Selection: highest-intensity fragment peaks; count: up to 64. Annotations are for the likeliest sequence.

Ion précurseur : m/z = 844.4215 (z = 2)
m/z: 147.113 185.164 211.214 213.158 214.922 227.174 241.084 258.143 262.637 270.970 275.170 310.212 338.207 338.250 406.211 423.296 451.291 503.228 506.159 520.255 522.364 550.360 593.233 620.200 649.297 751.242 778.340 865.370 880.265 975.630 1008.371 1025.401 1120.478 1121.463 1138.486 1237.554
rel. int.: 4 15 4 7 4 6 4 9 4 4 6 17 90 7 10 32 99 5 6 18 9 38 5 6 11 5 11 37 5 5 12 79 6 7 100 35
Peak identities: 147.113 -> y1 +K | 275.170 -> y2 +Q | 406.211 -> y3 +M | 520.255 -> y4 +N | 649.297 -> y5 +E | 778.340 -> y6 +E | 865.370 -> y7 +S | 1025.401 -> y8 +C(+57.02) | 1138.486 -> y9 +L | 1237.554 -> y10 +V | 338.207 -> b3 +(-17.03)-QLI | 451.291 -> b4 +L | 550.360 -> b5 +V | 258.143 -> y2-NH3 | 503.228 -> y4-NH3 | 1008.371 -> y8-NH3 | 1120.478 -> y9-H2O | 1121.463 -> y9-NH3 | 310.212 -> a3 | 423.296 -> a4 | 522.364 -> a5 | 185.164 -> int(LV-CO) | 213.158 -> int(LV) | 227.174 -> int(LI)
Match: (-17.03)-QLILVLC(+57.02)SEENMQK 99%
Modified residues: cyclisation to pyroglutamate on the N-terminus and carbamidomethylation on C7
Error: -2.2 ppm
Share of listed intensity explained: 92%
Bond coverage: 11 of 13
From protein: Leucine-rich PPR motif-containing protein, mitochondrial (LRPPRC, P42704)
Location: 684-697
Species: Homo sapiens
Order taken from the database: Q1-I3

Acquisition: Source species: Homo sapiens. The sample: material: retinal pigment epithelium, organelle-enriched fraction; clinical group: no AMD (Minnesota Grading System stage 1). The proteins had been digested by trypsin. Tandem mass spectra were obtained on Orbitrap Fusion Lumos.